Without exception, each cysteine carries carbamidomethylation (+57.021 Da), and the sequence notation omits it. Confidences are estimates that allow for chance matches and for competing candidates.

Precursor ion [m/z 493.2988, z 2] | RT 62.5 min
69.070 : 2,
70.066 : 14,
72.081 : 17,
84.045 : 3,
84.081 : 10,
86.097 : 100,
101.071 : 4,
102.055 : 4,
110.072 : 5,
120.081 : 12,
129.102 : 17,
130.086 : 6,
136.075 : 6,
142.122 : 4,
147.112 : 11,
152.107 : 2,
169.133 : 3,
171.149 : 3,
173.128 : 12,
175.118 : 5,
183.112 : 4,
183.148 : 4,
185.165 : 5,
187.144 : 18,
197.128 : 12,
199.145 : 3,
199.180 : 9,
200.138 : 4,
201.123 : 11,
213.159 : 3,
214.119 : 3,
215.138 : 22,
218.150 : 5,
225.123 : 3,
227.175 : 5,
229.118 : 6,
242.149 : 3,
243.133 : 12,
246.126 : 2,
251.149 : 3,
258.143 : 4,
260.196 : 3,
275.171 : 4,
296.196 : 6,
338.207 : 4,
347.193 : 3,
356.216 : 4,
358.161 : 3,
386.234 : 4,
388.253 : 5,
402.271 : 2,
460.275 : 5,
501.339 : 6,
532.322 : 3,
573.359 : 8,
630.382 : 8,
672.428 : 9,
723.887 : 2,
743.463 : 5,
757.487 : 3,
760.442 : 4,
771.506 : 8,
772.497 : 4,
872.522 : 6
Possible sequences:
#1 IDELIAAIK	90%
PTMs: none
Monoisotopic mass: 984.5855 Da
Explained intensity: 37%
Backbone bonds with an ion: 5 of 8
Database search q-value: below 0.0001
Observed mass: 984.583 Da
Order not shown by the fragments: I1-D2
Fragment ions:
86.097 immonium L/I
129.102 y1-H2O
147.112 y1
201.123 a2
84.081 immonium K-NH3
229.118 b2
130.086 y1-NH3
102.055 immonium E
260.196 y2
84.045 immonium E-H2O
757.487 y7
358.161 b3
402.271 y4
Probably co-isolated: ELIEILQK (2+, m/z 493.30): b2 243.133, y2 275.171, b3 356.216, y3 388.253, y4 501.339, y5 630.382, y6 743.463

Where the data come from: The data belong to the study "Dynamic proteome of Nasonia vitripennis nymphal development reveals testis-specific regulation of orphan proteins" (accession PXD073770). Sample from Nasonia vitripennis. Proteins were cut into peptides with trypsin. Measurements were performed with Q Exactive HF as the instrument.